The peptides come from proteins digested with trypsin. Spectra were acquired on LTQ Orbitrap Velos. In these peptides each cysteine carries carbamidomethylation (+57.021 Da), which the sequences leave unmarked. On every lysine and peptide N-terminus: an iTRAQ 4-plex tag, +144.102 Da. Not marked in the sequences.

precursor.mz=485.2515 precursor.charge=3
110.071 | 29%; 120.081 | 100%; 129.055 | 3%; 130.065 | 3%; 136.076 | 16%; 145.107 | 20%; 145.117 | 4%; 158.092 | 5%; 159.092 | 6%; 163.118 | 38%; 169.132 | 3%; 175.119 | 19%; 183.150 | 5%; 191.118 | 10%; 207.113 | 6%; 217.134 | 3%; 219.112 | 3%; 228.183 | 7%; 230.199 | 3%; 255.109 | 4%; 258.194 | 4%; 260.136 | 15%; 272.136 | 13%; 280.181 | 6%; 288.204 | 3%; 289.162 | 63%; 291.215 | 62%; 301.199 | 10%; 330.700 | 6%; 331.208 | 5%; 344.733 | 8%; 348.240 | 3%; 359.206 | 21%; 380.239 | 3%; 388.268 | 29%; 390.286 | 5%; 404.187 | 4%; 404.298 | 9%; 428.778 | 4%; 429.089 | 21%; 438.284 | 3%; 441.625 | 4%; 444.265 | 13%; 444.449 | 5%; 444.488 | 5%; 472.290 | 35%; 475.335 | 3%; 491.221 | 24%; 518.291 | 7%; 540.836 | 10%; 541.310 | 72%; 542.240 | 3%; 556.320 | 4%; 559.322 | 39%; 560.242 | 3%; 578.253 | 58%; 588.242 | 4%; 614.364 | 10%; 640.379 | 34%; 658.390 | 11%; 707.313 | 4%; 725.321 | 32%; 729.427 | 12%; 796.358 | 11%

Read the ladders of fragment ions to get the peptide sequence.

The 3+ precursor ion, m/z 485.2515, has neutral mass 1452.733 Da.

The y series is read from the C-terminus and starts from water plus a proton (19.018):
y1 175.119: +156.101 = R
y2 289.162: +114.043 = N
y3 404.187: +115.025 = D
y4 491.221: +87.034 = S
y5 578.253: +87.032 = S
y6 725.321: +147.068 = F
y7 796.358: +71.037 = A
From: last y ion; to: whole peptide (MH+); difference: 657.38 = an unresolved gap

Series: b; read from: N-terminus; start: a proton (1.007):
b1 260.136: +259.129 = D with the terminal +144.10
b2 359.206: +99.070 = V
b3 472.290: +113.084 = L/I
b4 559.322: +87.032 = S
b5 658.390: +99.068 = V
b6 729.427: +71.037 = A

The sequence assigned to this spectrum is DVLSVAFSSDNR, and its computed mass is 1452.733 Da. Caveat: nothing in these steps tells L from I.

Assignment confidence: 0.99
Assigned peaks: imm(F) (120.081), y_1-17 (158.092), y_1 (175.119), int. AF-28 (191.118), int. AF (219.112), b_1 (260.136), y_2-17 (272.136), y_2 (289.162), a_2 (331.208), b_2 (359.206), y_3 (404.187), b_3 (472.290), y_4 (491.221), b_4-18 (541.310), b_4 (559.322), y_5-18 (560.242), y_5 (578.253), b_5-18 (640.379), b_5 (658.390), y_6-18 (707.313), y_6 (725.321), b_6 (729.427), y_7 (796.358)